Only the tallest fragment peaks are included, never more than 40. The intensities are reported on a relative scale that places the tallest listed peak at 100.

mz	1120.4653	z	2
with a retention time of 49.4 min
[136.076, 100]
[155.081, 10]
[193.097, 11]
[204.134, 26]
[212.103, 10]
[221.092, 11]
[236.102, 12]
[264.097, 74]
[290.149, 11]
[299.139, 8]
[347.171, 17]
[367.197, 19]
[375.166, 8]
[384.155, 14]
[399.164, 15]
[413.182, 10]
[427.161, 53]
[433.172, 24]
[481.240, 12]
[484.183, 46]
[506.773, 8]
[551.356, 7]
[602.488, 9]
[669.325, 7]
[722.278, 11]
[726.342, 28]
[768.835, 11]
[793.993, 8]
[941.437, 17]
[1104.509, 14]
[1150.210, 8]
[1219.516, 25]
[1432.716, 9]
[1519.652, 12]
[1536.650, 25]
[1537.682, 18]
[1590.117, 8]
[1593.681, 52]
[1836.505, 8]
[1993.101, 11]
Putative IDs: {"(carb)-GYYGYGPGYDYSQGSTNYGK": "confident"}
Mods: carbamylation on the N-terminus
Molecular formula: C101H130N24O35
Monoisotopic mass: 2238.9130 Da
Mass error: +1.3 ppm
Backbone bonds with an ion: 12 of 19
Organism: Homo sapiens
Measured neutral mass: 2238.916 Da
Residues the ladder does not order: G1-Y2, P7-Y9, D10-Y11, S12-Q13, S15-T16, G19-K20
Peak assignments:
[136.076, 100] [imm Y]
[155.081, 10] [internal GP]
[193.097, 11] [internal YG-CO]
[204.134, 26] [y2+]
[212.103, 10] [internal GPG]
[221.092, 11] [internal YG]
[236.102, 12] [a2+]
[264.097, 74] [b2+]
[290.149, 11] [?]
[299.139, 8] [?]
[347.171, 17] [?]
[367.197, 19] [y3+]
[375.166, 8] [internal GYGP]
[384.155, 14] [internal YYG]
[399.164, 15] [a3+]
[413.182, 10] [?]
[427.161, 53] [b3+]
[433.172, 24] [internal PGYD]
[481.240, 12] [y4+]
[484.183, 46] [b4+]
[506.773, 8] [?]
[551.356, 7] [?]
[602.488, 9] [?]
[669.325, 7] [y6+]
[722.278, 11] [?]
[726.342, 28] [y7+]
[768.835, 11] [y14++]
[793.993, 8] [?]
[941.437, 17] [y9+]
[1104.509, 14] [?]
[1150.210, 8] [?]
[1219.516, 25] [y11+]
[1432.716, 9] [?]
[1519.652, 12] [?]
[1536.650, 25] [y14+]
[1537.682, 18] [?]
[1590.117, 8] [?]
[1593.681, 52] [y15+]
[1836.505, 8] [?]
[1993.101, 11] [?]

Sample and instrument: The sample derives from Homo sapiens. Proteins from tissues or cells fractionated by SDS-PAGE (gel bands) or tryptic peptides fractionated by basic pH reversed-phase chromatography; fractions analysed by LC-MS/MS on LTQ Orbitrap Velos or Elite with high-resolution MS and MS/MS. Precursors were fragmented using HCD.